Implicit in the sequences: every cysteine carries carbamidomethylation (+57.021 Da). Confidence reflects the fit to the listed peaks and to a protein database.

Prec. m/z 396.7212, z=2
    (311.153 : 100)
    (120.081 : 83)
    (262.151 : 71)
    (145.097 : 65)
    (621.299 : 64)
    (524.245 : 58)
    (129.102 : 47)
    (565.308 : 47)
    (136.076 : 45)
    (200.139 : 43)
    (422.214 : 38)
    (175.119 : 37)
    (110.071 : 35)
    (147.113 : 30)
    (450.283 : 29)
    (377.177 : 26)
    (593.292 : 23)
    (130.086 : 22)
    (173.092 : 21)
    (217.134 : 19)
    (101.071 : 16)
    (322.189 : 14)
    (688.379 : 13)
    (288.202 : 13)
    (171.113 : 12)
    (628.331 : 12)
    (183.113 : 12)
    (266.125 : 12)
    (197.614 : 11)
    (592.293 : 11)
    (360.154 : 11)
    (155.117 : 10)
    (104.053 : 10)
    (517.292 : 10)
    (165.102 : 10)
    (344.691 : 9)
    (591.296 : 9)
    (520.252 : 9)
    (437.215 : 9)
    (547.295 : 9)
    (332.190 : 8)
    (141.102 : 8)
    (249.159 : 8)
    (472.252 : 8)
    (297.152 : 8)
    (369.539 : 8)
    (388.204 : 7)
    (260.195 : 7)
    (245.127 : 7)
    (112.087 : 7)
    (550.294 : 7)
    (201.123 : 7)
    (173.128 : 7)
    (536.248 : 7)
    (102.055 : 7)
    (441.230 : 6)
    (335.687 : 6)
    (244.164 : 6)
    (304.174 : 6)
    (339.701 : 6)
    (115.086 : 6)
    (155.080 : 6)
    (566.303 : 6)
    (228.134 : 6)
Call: KAFGGNAK
P(correct): 45%
Alternatives: something unlisted, 55%
Measured neutral mass: 791.428 Da
Peak labels:
  120.081 F immonium
  129.102 y1-H2O
  130.086 y1-NH3
  147.113 y1
  183.113 b2-NH3
  200.139 b2
  201.123 y2-NH3
  297.152 y6(2+)
  332.190 y3
  388.204 prec-NH3(2+)
  593.292 y6
  628.331 b7-H2O

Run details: The biological source of the sample is Mus musculus. Experimental condition: genotype: wild type; material: spleen; extract: integral membrane fraction (carbonate-extracted); time: adult. The peptides come from proteins digested with trypsin.